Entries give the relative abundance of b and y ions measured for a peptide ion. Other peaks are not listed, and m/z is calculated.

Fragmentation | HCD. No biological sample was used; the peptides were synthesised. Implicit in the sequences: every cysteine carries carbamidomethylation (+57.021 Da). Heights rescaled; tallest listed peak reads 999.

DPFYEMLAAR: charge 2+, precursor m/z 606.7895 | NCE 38
175.119 340 "y1", 213.087 539 "b2", 246.156 80 "y2",
317.193 160 "y3", 360.155 320 "b3", 430.277 210 "y4",
523.219 40 "b4", 561.318 559 "y5", 652.261 30 "b5",
690.360 839 "y6", 853.424 999 "y7", 1000.492 460 "y8"

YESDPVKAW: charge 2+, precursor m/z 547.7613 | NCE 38
205.097 340 "y1", 276.134 210 "y2", 293.113 779 "b2",
300.679 190 "y5++", 380.145 70 "b3", 404.229 999 "y3",
495.172 70 "b4", 503.298 100 "y4", 592.225 20 "b5",
600.350 709 "y5", 715.377 50 "y6", 802.409 150 "y7",
890.425 20 "b8", 931.452 50 "y8"

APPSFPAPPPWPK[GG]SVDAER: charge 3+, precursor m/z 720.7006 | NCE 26
169.097 240 "b2", 175.119 20 "y1", 266.150 40 "b3",
353.182 40 "b4", 375.199 60 "y3", 490.226 30 "y4",
500.250 260 "b5", 508.262 999 "y8++", 589.294 30 "y5",
597.303 80 "b6", 601.302 10 "y9++", 649.828 50 "y10++",
668.340 190 "b7", 676.326 130 "y6", 698.354 130 "y11++",
746.881 969 "y12++", 765.393 40 "b8", 782.399 40 "y13++",
830.926 300 "y14++", 862.446 20 "b9", 904.460 90 "y15++",
918.464 50 "y7", 947.976 30 "y16++", 959.499 10 "b10",
996.502 519 "y17++", 1015.517 400 "y8", 1145.578 180 "b11",
1201.596 40 "y9", 1298.649 60 "y10", 1395.702 50 "y11",
1492.754 60 "y12"

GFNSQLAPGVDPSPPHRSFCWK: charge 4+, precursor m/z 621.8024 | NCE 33
147.113 90 "y1", 205.097 80 "b2", 319.140 50 "b3",
333.192 70 "y2", 405.534 60 "y9+++", 406.172 50 "b4",
466.896 80 "y11+++", 493.223 50 "y3", 505.238 20 "y12+++",
510.745 30 "y7++", 534.231 80 "b5", 559.272 120 "y8++",
589.619 190 "y15+++", 607.798 819 "y9++", 613.298 40 "y16+++",
647.315 100 "b6", 651.314 180 "y10++", 699.840 999 "y11++",
718.352 60 "b7", 757.354 200 "y12++", 801.389 30 "b16++",
806.888 50 "y13++", 815.405 10 "b8", 835.399 170 "y14++",
872.426 20 "b9", 883.424 60 "y6", 883.925 400 "y15++",
919.444 50 "y16++", 971.495 10 "b10", 975.986 10 "y17++",
1020.483 20 "y7", 1117.536 80 "y8", 1214.589 120 "y9",
1301.621 30 "y10", 1398.674 120 "y11"

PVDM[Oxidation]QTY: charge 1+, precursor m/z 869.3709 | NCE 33
182.081 140 "y1", 197.128 200 "b2", 283.129 70 "y2",
312.155 999 "b3", 411.187 90 "y3", 459.191 709 "b4",
558.223 90 "y4", 587.249 509 "b5", 688.297 210 "b6"

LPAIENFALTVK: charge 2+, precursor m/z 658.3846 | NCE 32
147.113 250 "y1", 211.144 300 "b2", 246.181 190 "y2",
282.181 460 "b3", 347.229 260 "y3", 395.265 60 "b4",
460.313 120 "y4", 524.308 40 "b5", 531.350 120 "y5",
601.843 999 "y11++", 638.351 30 "b6", 678.419 100 "y6",
785.419 50 "b7", 792.461 190 "y7", 856.456 120 "b8",
921.504 440 "y8", 969.540 40 "b9", 1034.588 330 "y9",
1105.625 420 "y10", 1202.678 90 "y11"

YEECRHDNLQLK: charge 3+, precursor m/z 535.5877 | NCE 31
147.113 190 "y1", 260.197 170 "y2", 293.113 220 "b2",
388.255 50 "y3", 422.156 30 "b3", 434.238 20 "y7++",
438.177 20 "b6++", 495.690 80 "b7++", 501.340 30 "y4",
512.288 40 "y8++", 552.712 160 "b8++", 592.304 210 "y9++",
609.254 200 "b9++", 615.382 100 "y5", 656.825 999 "y10++",
673.283 370 "b10++", 721.346 869 "y11++", 729.825 70 "b11++",
730.409 40 "y6", 867.468 30 "y7", 990.373 10 "b7",
1217.500 20 "b9"